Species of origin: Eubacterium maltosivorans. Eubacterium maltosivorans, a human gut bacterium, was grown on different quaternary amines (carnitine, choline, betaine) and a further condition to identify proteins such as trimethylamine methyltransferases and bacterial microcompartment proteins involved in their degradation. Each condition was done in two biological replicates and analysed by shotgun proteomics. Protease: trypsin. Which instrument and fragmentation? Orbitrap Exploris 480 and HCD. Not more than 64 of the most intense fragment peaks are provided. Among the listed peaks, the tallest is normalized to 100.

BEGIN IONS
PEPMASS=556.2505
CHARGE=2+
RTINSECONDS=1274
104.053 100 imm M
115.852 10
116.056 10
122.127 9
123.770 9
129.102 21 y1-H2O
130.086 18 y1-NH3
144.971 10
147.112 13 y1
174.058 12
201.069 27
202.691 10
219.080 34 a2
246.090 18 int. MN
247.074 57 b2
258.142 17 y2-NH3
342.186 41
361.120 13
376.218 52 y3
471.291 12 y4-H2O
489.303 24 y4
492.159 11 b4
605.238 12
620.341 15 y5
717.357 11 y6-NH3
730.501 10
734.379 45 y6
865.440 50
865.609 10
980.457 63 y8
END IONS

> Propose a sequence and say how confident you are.
MDMNMLTQK
How sure: 99%

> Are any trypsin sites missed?
The peptide contains none.

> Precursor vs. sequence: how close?
Referenced to the computed m/z of 556.2509, the error is -0.7 ppm.

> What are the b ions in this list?
b2 and b4.